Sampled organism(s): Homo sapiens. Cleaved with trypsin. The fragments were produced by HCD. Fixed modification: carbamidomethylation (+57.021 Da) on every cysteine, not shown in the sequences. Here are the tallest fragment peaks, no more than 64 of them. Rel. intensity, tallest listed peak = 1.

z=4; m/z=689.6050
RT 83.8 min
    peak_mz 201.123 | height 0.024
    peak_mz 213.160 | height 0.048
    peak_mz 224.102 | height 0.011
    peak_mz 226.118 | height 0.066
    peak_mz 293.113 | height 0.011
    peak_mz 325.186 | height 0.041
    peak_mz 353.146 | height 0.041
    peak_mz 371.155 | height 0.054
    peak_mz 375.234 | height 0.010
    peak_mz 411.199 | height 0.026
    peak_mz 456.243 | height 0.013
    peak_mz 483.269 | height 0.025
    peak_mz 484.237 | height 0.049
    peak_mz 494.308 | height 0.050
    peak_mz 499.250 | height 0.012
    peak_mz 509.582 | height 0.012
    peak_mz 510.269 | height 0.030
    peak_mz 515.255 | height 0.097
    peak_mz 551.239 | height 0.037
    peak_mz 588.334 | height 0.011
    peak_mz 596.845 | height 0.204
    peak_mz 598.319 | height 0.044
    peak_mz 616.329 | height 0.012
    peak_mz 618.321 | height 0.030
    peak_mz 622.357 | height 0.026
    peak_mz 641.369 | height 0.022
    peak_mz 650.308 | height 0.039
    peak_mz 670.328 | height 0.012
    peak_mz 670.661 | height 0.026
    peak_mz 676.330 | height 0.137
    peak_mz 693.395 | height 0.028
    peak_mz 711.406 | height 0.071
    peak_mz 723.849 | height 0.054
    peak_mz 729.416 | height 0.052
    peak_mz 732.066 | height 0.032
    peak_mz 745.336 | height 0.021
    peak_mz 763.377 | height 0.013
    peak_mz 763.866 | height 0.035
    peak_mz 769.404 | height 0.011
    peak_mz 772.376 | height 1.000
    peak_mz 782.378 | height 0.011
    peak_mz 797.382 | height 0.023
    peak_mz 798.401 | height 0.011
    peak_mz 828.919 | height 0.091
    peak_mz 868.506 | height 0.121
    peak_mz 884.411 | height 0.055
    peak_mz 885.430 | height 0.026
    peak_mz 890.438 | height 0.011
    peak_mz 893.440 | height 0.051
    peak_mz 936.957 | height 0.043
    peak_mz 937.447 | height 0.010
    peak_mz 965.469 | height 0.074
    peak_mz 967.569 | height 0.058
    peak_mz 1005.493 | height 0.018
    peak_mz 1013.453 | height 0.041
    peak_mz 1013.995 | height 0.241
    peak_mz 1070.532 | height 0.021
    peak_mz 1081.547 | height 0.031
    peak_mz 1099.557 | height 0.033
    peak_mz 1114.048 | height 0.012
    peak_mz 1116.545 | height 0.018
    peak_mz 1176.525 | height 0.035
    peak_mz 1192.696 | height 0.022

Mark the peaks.
375.234 (y3), 618.321 (y6), 890.438 (y9), 723.849 (y14 2+), 772.376 (y15 2+), 515.255 (y15 3+), 828.919 (y16 2+), 893.440 (y17 2+), 936.957 (y18 2+), 965.469 (y19 2+), 1013.995 (y20 2+), 676.330 (y20 3+), 1070.532 (y21 2+), 1114.048 (y22 2+), 213.160 (b2), 616.329 (b7), 729.416 (b8), 1099.557 (b12), 763.377 (y15-H2O 2+), 763.866 (y15-NH3 2+), 598.319 (b7-H2O), 711.406 (b8-H2O), 1081.547 (b12-H2O), 588.334 (a7), 201.123 (int(LS)), 371.155 (int(PGSE)), 484.237 (int(PGSEL))

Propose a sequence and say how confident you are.
VLSSAASLPGSELPSSRPEGSQGGELSR (0.99)

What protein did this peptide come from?
Protein transport protein Sec16A (SEC16A, O15027), residues 2265 to 2292.